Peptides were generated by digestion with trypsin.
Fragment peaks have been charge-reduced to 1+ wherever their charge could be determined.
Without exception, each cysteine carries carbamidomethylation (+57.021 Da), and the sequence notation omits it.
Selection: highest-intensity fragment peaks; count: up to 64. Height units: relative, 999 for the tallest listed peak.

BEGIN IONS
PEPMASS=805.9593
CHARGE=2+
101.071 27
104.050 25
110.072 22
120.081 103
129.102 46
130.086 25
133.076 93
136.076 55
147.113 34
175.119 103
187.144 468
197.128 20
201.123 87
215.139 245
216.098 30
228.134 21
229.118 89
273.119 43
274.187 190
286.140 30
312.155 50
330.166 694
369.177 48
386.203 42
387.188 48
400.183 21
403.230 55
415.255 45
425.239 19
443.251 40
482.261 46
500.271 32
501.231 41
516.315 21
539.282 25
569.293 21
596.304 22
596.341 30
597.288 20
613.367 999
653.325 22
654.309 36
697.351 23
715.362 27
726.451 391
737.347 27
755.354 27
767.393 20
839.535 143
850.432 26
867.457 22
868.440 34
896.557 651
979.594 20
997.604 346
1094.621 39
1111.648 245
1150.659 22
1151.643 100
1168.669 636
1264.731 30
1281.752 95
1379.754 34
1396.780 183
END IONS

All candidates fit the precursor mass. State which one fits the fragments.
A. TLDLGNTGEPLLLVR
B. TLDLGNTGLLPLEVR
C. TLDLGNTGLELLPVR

Which one? B, TLDLGNTGLLPLEVR. The counts of b and y ions that match are 14 for A, 18 for B and 15 for C.

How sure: very high
Explained peaks: 613.37 (y5); 330.17 (b3); 896.56 (y8); 1168.67 (y11); 187.14 (a2); 726.45 (y6); 997.60 (y9); 215.14 (b2); 1111.65 (y10); 274.19 (y2); 1396.78 (y13); 839.54 (y7); 175.12 (y1); 1151.64 (y11-NH3); 1281.75 (y12); 229.12 (internal LD); 201.12 (internal LD-CO); 403.23 (y3); 312.16 (b3-H2O); 482.26 (b5-H2O); 415.26 (a4); 273.12 (internal GNT); 386.20 (y3-NH3); 443.25 (b4); 1094.62 (y10-NH3); 868.44 (b9-NH3); 1379.75 (y13-NH3); 500.27 (b5); 1264.73 (y12-NH3); 596.34 (y5-NH3); 216.10 (internal NT); 286.14 (internal DLG); 755.35 (b8-NH3); 715.36 (b7); 697.35 (b7-H2O); 1150.66 (y11-H2O); 596.30 (b6-H2O); 867.46 (b9-H2O); 400.18 (internal DLGN); 516.32 (y4); 597.29 (b6-NH3); 979.59 (y9-H2O); 197.13 (b2-H2O); 425.24 (b4-H2O)